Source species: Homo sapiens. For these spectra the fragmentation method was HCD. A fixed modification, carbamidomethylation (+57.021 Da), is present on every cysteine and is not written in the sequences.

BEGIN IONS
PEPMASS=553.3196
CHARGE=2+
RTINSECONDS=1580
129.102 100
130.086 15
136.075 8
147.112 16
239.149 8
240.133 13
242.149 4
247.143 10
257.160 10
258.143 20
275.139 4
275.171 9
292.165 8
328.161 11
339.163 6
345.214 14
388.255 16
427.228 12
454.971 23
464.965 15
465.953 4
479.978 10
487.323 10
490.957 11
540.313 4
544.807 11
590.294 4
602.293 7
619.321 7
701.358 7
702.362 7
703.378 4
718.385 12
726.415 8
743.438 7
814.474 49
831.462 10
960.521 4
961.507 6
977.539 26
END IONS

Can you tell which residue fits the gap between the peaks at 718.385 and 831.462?
A residue mass of 113.084, that of leucine or isoleucine (L/I), matches the observed gap of 113.077.

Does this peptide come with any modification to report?
Nope.

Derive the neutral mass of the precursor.
M = (m/z − 1.00728) × 2 = 1104.625 Da.

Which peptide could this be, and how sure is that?
KYAQQVLQK (prob. 99%)

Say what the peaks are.
y(1)-H2O+	129.102
y(1)-NH3+	130.086
immonium Y	136.075
y(1)+	147.112
LQ internal	242.149
y(2)-H2O+	257.160
y(2)-NH3+	258.143
b(2)-NH3+	275.139
y(2)+	275.171
b(2)+	292.165
AQQ internal	328.161
y(3)+	388.255
AQQV internal	427.228
y(4)+	487.323
p-NH3++	544.807
b(5)-NH3+	602.293
b(5)+	619.321
b(6)-NH3+	701.358
b(6)+	718.385
y(6)-NH3+	726.415
y(6)+	743.438
y(7)+	814.474
b(7)+	831.462
y(8)-NH3+	960.521
y(8)+	977.539

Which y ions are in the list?
y1, y2, y3, y4, y6, y7 and y8.